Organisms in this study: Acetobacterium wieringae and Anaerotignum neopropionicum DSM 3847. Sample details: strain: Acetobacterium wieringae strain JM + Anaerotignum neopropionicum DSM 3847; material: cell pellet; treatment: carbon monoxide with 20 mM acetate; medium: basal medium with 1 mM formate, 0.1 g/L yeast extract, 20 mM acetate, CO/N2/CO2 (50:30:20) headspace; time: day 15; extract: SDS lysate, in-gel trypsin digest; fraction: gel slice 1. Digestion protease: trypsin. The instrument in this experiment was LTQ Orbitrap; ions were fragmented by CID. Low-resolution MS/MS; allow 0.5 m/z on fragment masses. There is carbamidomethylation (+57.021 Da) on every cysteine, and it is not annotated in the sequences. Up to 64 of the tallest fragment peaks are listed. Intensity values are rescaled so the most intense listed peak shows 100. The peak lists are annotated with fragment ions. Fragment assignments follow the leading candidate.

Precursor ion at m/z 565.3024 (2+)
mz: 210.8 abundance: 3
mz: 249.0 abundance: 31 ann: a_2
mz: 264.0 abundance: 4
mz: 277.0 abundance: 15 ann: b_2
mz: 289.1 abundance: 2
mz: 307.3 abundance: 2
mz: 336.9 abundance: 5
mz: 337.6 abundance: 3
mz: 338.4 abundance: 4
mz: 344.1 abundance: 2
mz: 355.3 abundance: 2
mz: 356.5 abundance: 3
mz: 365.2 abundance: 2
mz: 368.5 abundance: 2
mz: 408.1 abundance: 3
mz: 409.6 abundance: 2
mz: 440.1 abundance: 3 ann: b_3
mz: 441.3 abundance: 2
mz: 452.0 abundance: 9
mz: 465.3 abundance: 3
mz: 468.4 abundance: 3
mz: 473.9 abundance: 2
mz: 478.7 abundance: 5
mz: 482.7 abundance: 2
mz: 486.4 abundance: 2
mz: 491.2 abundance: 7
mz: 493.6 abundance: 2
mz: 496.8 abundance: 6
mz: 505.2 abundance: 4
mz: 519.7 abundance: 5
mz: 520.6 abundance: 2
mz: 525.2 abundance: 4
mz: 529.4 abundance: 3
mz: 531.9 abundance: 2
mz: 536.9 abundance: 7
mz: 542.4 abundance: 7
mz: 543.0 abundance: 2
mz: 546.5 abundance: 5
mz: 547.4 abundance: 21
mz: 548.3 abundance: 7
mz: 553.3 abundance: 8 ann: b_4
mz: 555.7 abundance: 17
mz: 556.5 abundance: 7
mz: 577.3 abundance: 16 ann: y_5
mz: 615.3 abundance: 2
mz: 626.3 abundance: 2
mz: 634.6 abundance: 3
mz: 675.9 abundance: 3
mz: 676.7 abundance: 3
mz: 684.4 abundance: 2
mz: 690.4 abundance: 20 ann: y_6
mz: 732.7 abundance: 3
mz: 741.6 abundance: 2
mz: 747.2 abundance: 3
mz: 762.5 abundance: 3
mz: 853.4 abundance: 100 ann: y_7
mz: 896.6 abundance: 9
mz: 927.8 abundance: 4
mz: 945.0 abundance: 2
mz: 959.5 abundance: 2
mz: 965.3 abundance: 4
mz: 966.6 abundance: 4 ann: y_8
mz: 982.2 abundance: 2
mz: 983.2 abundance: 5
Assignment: YIYIGEMIK (confidence 0.99)
Mods: none | Calculated monoisotopic mass: 1128.5889 Da | Share of listed intensity explained: 47% | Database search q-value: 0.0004 | Organism: Anaerotignum neopropionicum | Neutral mass: 1128.590 Da | Order not shown by the fragments: G5-K9